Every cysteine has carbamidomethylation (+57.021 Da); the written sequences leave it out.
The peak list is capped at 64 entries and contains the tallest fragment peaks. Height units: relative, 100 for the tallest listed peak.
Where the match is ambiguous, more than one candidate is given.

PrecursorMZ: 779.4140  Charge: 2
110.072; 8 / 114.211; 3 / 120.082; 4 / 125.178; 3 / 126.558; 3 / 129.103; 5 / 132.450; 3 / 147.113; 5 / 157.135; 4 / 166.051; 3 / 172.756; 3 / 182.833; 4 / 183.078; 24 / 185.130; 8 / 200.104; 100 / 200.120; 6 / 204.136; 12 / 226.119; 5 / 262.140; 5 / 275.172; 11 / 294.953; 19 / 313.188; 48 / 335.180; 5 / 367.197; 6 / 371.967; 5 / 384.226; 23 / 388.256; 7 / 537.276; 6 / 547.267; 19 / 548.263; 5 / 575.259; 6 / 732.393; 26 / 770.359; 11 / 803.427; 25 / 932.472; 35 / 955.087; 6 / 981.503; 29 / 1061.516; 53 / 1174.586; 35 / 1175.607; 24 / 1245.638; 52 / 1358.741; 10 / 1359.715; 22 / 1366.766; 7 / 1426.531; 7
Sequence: AQIALEEASQQ[+0.9840]LAGK [50%] / AQIALEEASQ[+0.9840]QLAGK [45%]
The site of the modification is ambiguous.
Protein: Mitogen-activated protein kinase 6 (MAPK6, Q16659)
Protein's organism: Homo sapiens
Precursor neutral mass: 1556.813 Da
Interpreted peaks for the first candidate: 129.103 = y1-H2O+, 147.113 = y1+, 157.135 = int(IA-CO), 183.078 = b2-NH3+, 185.130 = int(IA), 200.104 = b2+, 204.136 = y2+, 275.172 = y3+, 313.188 = b3+, 367.197 = b4-NH3+, 384.226 = b4+, 388.256 = y4+, 732.393 = y7+, 803.427 = y8+, 932.472 = y9+, 1061.516 = y10+, 1245.638 = y12+

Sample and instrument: organism=Homo sapiens. Digestion: trypsin. Ions fragmented via HCD.